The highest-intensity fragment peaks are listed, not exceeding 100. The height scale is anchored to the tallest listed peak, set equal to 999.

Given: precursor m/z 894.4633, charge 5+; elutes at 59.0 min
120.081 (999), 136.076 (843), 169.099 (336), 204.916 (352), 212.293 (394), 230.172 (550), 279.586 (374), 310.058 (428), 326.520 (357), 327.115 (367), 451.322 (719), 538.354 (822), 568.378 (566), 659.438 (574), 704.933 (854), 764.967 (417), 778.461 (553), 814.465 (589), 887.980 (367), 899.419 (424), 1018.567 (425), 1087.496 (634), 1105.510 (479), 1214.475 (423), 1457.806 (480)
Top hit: (tmtpro)-K(tmtpro)SPLTIC(cam)FPEYPGSNTYEDAAAYIQTQFESK(tmtpro)
Reliability: 60%
Also possible: none in contention
Neutral mass: 4467.280 Da
Identified fragments: 120.081 -> imm. F; 136.076 -> imm. Y; 451.322 -> y1; 538.354 -> y2; 568.378 -> b5^2+; 704.933 -> b7^2+; 778.461 -> b8^2+; 814.465 -> y4

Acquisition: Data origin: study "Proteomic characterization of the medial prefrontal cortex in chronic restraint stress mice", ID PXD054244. Origin (species): Mus musculus. Conditions of this sample: material: medial prefrontal cortex. Cleavage enzyme: trypsin. Acquisition was done on Orbitrap Fusion Lumos.